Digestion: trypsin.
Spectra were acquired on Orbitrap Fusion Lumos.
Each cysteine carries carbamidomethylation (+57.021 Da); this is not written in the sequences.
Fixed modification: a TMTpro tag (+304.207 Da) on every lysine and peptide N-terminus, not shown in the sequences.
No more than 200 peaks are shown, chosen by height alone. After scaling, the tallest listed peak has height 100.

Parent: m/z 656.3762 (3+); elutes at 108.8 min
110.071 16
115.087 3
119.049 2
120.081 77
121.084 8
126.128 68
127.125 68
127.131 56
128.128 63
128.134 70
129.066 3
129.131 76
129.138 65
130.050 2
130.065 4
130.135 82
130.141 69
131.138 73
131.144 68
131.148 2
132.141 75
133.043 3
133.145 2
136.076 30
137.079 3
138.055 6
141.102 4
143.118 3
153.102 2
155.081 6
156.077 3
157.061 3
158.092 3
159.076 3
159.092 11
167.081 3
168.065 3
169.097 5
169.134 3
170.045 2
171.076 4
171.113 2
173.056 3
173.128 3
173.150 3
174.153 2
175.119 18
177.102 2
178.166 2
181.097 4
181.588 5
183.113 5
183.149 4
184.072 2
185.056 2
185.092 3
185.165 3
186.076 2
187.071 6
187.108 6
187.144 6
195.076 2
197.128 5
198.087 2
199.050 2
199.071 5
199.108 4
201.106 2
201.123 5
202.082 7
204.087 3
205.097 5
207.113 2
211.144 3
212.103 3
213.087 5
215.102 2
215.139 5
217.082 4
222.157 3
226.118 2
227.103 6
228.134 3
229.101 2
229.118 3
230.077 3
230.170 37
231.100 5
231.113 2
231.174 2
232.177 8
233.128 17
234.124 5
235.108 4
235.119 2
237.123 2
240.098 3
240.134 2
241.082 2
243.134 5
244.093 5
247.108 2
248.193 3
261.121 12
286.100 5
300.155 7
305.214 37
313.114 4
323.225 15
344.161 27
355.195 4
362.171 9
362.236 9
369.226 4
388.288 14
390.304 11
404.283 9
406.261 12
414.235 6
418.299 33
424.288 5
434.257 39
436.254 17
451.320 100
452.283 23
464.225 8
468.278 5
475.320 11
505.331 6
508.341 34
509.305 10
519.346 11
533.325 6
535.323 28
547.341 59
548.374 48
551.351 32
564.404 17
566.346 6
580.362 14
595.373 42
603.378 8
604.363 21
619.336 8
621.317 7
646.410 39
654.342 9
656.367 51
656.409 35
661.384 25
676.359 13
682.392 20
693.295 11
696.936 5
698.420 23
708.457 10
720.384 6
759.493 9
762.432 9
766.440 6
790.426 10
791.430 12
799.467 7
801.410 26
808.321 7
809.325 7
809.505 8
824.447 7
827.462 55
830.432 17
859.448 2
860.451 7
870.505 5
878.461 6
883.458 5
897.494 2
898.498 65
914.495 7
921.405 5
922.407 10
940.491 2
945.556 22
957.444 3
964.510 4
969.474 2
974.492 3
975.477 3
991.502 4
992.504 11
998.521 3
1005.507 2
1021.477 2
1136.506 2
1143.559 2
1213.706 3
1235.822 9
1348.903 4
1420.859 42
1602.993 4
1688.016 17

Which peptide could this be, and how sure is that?
FVFEAPYTLSGK
P(correct): 99%

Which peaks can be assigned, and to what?
451.320 is y1, 508.341 is y2, 595.373 is y3, 708.457 is y4, 809.505 is y5, 452.283 is b1, 551.351 is b2, 698.420 is b3, 827.462 is b4, 898.498 is b5, 424.288 is a1, 799.467 is a4, 870.505 is a5, 344.161 is int. PYT-H2O, 362.171 is int. PYT, 120.081 is imm. F, 136.076 is imm. Y, 305.214 is intact tag, 126.128 is reporter, 127.125 is reporter, 127.131 is reporter, 128.128 is reporter, 128.134 is reporter, 129.131 is reporter, 129.138 is reporter, 130.135 is reporter, 130.141 is reporter, 131.138 is reporter, 131.144 is reporter, 131.148 is reporter, 132.141 is reporter, 133.145 is reporter, 121.084 is imm. F isotope, 137.079 is imm. Y isotope

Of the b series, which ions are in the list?
b1, b2, b3, b4 and b5.

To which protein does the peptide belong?
Dedicator of cytokinesis protein 11 (Dock11, A2AF47), residues 1863 to 1874.

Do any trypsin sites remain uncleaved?
Zero.